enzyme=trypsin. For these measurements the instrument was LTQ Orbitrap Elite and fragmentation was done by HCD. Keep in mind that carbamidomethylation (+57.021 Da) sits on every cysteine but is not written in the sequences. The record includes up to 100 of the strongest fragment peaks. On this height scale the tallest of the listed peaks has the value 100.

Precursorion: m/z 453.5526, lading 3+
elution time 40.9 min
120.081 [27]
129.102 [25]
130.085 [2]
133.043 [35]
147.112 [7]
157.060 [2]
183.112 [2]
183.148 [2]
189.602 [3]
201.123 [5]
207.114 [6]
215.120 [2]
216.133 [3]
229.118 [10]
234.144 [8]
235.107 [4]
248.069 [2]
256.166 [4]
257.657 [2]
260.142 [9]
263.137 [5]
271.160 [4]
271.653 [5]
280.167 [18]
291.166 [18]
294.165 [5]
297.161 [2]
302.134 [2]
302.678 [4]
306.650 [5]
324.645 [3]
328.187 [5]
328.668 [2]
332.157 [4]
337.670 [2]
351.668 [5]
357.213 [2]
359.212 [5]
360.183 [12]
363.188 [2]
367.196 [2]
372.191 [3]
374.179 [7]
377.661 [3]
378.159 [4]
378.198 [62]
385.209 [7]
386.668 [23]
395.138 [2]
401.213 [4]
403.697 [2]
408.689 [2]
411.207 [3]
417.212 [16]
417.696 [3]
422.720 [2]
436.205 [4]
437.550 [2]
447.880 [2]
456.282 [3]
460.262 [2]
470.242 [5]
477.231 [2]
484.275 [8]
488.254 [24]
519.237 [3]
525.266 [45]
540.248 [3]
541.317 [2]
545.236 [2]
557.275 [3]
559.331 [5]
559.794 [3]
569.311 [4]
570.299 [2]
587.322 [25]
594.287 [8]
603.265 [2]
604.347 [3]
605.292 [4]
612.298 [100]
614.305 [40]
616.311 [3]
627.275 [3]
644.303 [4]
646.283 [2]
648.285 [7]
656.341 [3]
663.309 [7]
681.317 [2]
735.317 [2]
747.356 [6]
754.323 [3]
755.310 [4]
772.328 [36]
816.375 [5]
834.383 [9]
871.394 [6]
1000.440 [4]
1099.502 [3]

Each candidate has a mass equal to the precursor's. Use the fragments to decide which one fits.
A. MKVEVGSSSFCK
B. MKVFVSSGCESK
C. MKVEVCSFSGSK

Answer: C, MKVEVCSFSGSK. In terms of matched b and y ions, the counts are 13 for A, 9 for B and 25 for C.

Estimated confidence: confident
Explained peaks: 612.30 y6, 378.20 y4, 525.27 y5, 614.31 y11++, 772.33 y7, 133.04 imm C(cam), 120.08 imm F, 587.32 b5, 129.10 y1-H2O, 488.25 b4, 386.67 y7++, 291.17 y3, 360.18 y4-H2O, 229.12 int VE, 834.38 b7, 260.14 b2, 234.14 y2, 594.29 y6-H2O, 374.18 b6++, 147.11 y1, 747.36 b6, 871.39 y8, 207.11 int SF-CO, 359.21 b3, 294.17 b5++, 328.19 int VEV, 816.38 b7-H2O, 263.14 y5++, 201.12 int VE-CO, 470.24 b4-H2O, 306.65 y6++, 436.21 y8++, 235.11 int SF, 378.16 y7-NH3++, 1000.44 y9, 569.31 b5-H2O, 456.28 int KVEV, 216.13 y2-H2O, 1099.50 y10, 754.32 y7-H2O, 189.60 y4++, 417.70 b7++, 377.66 y7-H2O++, 130.09 y1-NH3, 408.69 b7-H2O++, 248.07 int CS, 460.26 a4, 570.30 b5-NH3, 357.21 int KVE, 447.88 prec-NH3+++, 395.14 int CSF